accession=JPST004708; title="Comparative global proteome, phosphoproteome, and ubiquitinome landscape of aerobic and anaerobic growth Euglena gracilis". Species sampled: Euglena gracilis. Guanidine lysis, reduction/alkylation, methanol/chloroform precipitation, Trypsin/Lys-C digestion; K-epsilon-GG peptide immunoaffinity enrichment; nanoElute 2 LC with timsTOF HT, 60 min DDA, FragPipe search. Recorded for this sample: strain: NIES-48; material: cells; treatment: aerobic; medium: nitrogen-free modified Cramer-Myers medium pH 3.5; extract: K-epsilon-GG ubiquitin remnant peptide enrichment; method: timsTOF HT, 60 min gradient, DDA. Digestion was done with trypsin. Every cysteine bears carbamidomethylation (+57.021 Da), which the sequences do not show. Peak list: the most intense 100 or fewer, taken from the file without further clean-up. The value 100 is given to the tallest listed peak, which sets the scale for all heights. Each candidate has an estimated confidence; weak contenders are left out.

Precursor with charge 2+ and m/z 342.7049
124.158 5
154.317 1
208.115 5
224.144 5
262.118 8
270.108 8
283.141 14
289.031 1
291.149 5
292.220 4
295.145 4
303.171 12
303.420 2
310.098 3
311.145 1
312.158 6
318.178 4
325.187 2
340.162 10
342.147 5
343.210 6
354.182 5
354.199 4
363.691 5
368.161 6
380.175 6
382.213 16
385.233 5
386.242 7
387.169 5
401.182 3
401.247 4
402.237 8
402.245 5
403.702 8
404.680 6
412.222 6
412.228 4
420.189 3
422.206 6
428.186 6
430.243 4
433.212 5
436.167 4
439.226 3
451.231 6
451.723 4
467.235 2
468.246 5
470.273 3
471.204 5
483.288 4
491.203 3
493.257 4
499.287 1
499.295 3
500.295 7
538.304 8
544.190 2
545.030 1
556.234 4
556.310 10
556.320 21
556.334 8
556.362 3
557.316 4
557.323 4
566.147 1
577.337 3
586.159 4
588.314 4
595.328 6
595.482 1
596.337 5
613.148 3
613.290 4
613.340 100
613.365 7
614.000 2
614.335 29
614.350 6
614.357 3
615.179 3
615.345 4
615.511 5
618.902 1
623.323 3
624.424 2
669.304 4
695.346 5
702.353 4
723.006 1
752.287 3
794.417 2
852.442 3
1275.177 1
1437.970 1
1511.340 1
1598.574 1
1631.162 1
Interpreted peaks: 556.334 -> y6 | 613.365 -> y7 | 283.141 -> b4 | 382.213 -> b5 | 439.226 -> b6 | 538.304 -> b7 | 385.233 -> y4-NH3
Candidates: {"AGGPVGVK": 0.90}
Modifications: none
Molecular formula: C30H53N9O9
Calculated monoisotopic mass: 683.3966 Da
Error: -2.0 ppm
Precursor neutral mass: 683.395 Da
Residues whose order the peaks leave open: G3-P4